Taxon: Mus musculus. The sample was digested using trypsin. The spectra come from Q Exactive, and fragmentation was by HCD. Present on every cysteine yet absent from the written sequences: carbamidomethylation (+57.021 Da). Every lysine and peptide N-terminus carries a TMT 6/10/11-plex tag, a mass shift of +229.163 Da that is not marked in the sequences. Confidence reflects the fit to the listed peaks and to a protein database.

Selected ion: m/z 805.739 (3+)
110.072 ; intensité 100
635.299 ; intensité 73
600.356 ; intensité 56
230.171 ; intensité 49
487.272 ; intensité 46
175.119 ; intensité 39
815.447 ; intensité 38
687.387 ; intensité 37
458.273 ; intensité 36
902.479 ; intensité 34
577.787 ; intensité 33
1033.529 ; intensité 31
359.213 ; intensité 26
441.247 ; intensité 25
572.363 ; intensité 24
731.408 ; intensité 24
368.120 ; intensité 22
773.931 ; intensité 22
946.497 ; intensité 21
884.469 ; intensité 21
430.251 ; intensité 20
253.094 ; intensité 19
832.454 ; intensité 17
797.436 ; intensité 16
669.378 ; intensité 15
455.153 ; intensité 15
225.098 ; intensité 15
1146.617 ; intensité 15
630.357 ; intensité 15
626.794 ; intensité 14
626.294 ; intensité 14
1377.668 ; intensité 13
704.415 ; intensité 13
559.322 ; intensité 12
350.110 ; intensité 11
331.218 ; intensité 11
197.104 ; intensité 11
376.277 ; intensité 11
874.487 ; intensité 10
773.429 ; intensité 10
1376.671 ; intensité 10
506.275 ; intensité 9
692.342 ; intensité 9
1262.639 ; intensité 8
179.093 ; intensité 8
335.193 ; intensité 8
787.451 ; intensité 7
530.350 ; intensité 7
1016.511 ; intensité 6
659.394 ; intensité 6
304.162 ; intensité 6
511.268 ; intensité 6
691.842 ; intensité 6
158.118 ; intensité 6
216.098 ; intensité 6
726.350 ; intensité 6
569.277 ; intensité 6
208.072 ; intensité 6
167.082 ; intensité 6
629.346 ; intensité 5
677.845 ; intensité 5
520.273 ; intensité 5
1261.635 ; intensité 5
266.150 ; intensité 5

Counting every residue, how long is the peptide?
A total of 21 residues.

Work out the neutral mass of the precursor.
2414.195 Da, the result of (m/z minus 1.00728) times 3.

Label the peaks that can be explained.
ion	m/z
immonium H	110.072
y1	175.119
int. SH-CO	197.104
int. SQ	216.098
int. SH	225.098
intact tag	230.171
int. HD	253.094
a1	331.218
b1	359.213
int. HDD	368.120
b2	430.251
y4-NH3	441.247
int. SHDD	455.153
y4	458.273
b3	487.272
b8-H2O^2+	511.268
b8^2+	520.273
y5	559.322
b9-NH3^2+	569.277
a4	572.363
b9^2+	577.787
b4	600.356
b10-H2O^2+	626.294
b10-H2O^2+ isotope	626.794
y6	630.357
b10^2+	635.299
a5	659.394
b5-H2O	669.378
b5	687.387
b11^2+	691.842
b11^2+ isotope	692.342
b12-H2O^2+	726.350
y7	731.408
a6	787.451
b6-H2O	797.436
b6	815.447
y8	832.454
a7	874.487
b7-H2O	884.469
b7	902.479
y9	946.497
y10-NH3	1016.511
y10	1033.529
y11	1146.617
y12	1261.635
y13	1376.671
y13 isotope	1377.668

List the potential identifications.
EAGLSQSHDDLSNTTATPSVR [99%]

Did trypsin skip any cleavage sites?
None present.